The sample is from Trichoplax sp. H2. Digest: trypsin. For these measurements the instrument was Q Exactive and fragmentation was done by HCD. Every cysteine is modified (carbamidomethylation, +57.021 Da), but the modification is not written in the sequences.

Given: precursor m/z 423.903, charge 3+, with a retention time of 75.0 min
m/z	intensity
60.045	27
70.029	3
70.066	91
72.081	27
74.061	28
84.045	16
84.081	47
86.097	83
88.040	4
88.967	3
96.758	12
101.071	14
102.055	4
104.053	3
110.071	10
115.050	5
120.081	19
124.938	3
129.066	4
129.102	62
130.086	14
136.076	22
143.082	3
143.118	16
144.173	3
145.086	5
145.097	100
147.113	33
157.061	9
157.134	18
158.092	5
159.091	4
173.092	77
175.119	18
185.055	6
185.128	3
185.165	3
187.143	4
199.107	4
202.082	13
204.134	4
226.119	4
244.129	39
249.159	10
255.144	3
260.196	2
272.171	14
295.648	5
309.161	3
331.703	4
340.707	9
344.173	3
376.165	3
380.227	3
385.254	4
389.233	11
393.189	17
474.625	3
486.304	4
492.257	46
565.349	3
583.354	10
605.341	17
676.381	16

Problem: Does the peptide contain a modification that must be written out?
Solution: The answer is no.

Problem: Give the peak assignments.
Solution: 175.119 is y1, 272.171 is y2, 385.254 is y3, 486.304 is y4, 583.354 is y5, 340.707 is y6²⁺, 389.233 is y7²⁺, 202.082 is b2, 295.648 is b5²⁺, 344.173 is b6²⁺, 158.092 is y1-NH3, 255.144 is y2-NH3, 565.349 is y5-H2O, 331.703 is y6-H2O²⁺, 380.227 is y7-H2O²⁺, 185.055 is b2-NH3, 60.045 is a1, 70.066 is P immonium, 74.061 is T immonium, 84.081 is K-NH3 immonium, 86.097 is L/I immonium, 136.076 is Y immonium

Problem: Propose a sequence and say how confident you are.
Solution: SNYKPPPTIPR
How sure: 0.99
Probable second peptide in the scan: TAAIVMSR (2+, m/z 424.74): 173.092 is b2, 244.129 is b3, 393.189 is y3, 492.257 is y4, 605.341 is y5, 676.381 is y6